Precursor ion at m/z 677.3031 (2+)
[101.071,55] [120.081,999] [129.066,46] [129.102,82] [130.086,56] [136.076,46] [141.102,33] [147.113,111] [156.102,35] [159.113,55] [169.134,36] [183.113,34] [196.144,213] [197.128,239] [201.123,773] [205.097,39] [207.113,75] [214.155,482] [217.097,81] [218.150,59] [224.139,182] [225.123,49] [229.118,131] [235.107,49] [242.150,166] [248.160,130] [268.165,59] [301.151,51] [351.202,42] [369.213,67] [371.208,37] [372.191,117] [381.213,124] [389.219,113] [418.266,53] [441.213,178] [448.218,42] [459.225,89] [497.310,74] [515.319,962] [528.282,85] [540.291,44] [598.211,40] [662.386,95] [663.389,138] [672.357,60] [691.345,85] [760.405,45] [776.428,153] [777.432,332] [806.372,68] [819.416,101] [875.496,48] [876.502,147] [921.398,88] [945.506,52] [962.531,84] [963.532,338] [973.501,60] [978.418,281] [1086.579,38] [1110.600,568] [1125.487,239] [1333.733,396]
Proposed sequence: DIFGDDYFYAK
Probability: 99%
Modified residues: none; Formula: C65H84N12O20; Theoretical neutral mass: 1352.5925 Da; Error: -0.6 ppm; Bonds covered: 9 of 10; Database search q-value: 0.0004; Neutral mass: 1352.592 Da; Order not shown by the fragments: D1-I2
What each peak is: imm. F 120.08, a2 201.12, y8 978.42, y9 1125.49, b2 229.12, y3 381.21, y1 147.11, y7 921.40, y5 691.35, y4 528.28, y1-H2O 129.10, y6 806.37, y2 218.15, y1-NH3 130.09, imm. Y 136.08

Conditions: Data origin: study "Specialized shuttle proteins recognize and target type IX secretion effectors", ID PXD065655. Species of origin: Flavobacterium johnsoniae. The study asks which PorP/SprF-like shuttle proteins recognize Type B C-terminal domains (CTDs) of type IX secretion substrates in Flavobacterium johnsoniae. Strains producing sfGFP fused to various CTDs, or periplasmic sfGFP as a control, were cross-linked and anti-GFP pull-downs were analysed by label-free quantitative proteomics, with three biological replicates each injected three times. Recorded for this sample: strain: CJ1827 (streptomycin-resistant derivative of ATCC 17061); material: cell lysate; medium: Casitone Yeast Extract (CYE); extract: anti-GFP co-immunoprecipitation after DSSO cross-linking. Enzyme: trypsin. The experiment used Q Exactive Plus as its mass spectrometer. Note that fragments of known charge are reported as if singly charged.